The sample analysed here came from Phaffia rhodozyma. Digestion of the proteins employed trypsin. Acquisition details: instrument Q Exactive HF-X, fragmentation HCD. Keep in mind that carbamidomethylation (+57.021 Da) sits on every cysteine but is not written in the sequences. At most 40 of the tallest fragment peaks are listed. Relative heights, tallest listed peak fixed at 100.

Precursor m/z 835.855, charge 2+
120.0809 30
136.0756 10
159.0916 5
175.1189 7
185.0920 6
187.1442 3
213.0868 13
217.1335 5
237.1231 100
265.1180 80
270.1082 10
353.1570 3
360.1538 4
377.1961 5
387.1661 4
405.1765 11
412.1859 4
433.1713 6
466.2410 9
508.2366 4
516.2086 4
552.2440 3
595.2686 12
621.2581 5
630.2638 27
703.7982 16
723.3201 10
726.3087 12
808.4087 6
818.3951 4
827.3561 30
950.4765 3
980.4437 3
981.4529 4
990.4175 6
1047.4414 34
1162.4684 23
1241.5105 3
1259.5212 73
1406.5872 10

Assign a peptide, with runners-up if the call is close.
TYFPDGYTMSMAMR (99%)

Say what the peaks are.
175.1189 y1, 377.1961 y3, 508.2366 y4, 595.2686 y5, 726.3087 y6, 827.3561 y7, 990.4175 y8, 1047.4414 y9, 1162.4684 y10, 1259.5212 y11, 630.2638 y11 2+, 1406.5872 y12, 703.7982 y12 2+, 265.1180 b2, 412.1859 b3, 405.1765 y7-H2O 2+, 1241.5105 y11-H2O, 621.2581 y11-H2O 2+, 237.1231 a2, 185.0920 internal PD-CO, 213.0868 internal PD, 270.1082 internal PDG, 360.1538 internal FPD, 433.1713 internal PDGY, 120.0809 imm. F, 136.0756 imm. Y

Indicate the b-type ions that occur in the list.
b2 and b3.

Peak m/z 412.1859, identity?
The peak at m/z 412.1859 belongs to b3, i.e. the first 3 residues (TYF), charge 1+.

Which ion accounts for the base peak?
mz=237.1231; ion=a2; description=the first 2 residues (TY), charge 1+, minus CO

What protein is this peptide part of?
Cytochrome c oxidase assembly factor 3 (A0A0F7SNC2), residues 16 to 29.